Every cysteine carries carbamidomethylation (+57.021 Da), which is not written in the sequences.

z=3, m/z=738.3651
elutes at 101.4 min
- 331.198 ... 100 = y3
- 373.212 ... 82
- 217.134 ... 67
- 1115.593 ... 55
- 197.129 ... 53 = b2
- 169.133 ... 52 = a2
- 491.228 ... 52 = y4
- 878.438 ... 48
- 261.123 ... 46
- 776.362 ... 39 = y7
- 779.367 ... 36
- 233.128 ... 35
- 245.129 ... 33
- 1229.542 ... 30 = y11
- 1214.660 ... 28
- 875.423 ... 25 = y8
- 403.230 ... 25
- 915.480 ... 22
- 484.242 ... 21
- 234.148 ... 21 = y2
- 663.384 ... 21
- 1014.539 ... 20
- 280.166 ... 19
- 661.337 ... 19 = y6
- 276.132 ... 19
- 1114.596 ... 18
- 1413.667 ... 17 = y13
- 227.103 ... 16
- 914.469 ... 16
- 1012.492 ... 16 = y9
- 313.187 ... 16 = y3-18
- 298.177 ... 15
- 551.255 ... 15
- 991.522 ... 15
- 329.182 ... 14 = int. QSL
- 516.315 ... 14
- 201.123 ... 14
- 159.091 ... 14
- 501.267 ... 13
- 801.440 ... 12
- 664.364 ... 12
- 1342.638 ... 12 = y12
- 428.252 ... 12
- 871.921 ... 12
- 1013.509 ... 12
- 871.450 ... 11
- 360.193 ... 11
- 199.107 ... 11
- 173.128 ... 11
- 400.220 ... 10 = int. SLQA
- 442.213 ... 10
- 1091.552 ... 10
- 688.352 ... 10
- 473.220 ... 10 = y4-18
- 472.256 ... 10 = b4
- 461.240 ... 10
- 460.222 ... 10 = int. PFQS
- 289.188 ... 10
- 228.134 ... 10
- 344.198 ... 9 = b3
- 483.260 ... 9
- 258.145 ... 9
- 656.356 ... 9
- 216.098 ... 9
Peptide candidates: {"VPFQSLQALGCHVDAVCPSK": 0.99}
Elemental formula: C96H153N27O29S2; Monoisotopic mass: 2212.0769 Da; Explained intensity: 36%; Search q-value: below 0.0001; Neutral mass: 2212.073 Da; Residues the ladder does not order: V1-P2, S5-Q7, G10-C11, A15-V16, S19-K20
Probably mixed in: YPVTVNLWQPEK (2+, m/z 737.39): 261.12 = b2, 360.19 = b3, 461.24 = b4, 501.27 = y4, 914.47 = y7, 1114.60 = y9

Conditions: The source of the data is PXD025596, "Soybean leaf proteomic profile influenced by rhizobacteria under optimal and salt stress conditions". The specimen is from Glycine max. Conditions of this sample: material: leaf; setting: growth chamber, vermiculite; time: 28 days after planting. Proteolysis: trypsin. Tandem mass spectra were obtained on Q Exactive HF.